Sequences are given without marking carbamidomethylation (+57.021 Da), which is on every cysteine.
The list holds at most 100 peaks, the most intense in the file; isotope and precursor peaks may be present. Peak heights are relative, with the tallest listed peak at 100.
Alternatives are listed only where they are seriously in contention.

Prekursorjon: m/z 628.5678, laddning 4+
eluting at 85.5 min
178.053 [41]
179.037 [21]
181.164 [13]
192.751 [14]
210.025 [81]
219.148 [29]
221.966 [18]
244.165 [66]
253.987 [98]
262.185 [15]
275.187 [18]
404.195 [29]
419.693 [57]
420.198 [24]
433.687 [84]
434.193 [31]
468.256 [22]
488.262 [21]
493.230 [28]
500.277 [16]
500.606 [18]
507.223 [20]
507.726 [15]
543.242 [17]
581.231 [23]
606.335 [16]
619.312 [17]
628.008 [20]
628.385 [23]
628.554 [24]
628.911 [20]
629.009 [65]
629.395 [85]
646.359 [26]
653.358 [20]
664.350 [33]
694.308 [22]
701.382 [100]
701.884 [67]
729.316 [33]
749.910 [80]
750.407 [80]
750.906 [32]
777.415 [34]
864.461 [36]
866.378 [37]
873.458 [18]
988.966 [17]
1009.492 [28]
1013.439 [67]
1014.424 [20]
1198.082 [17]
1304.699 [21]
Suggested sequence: GNQDKDAHFPPPSKQSLLFCPK
Match confidence: 90%
Mods: only the fixed ones
Formula: C112H171N31O33S
Calculated mass: 2510.2376 Da
Share of listed intensity explained: 46%
Cleavages seen: 10 of 21
Source protein: OCIA domain-containing protein 2 (OCIAD2, Q56VL3)
Location: 8-29
Organism: Homo sapiens
Neutral mass: 2510.242 Da
Order not shown by the fragments: G1-K5, D6-A7, P12-Q15, S16-L17, L18-F19, P21-K22
Ions assigned: {"244.165": "y(2)", "404.195": "y(3)", "433.687": "b(8)^2+", "434.193": "b(8)^2+ 13C", "500.277": "y(13)^3+", "507.223": "b(9)^2+", "507.726": "b(9)^2+ 13C", "543.242": "b(5)", "664.350": "y(5)", "701.382": "y(12)^2+", "701.884": "y(12)^2+ 13C", "729.316": "b(7)", "749.910": "y(13)^2+", "750.407": "y(13)^2+ 13C", "750.906": "y(13)^2+ 13C2", "864.461": "y(7)", "866.378": "b(8)", "1013.439": "b(9)", "1304.699": "y(11)"}

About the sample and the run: The study covers Homo sapiens and Mus musculus. The protein sample was treated with trypsin for digestion. Note that the instrument was Q Exactive.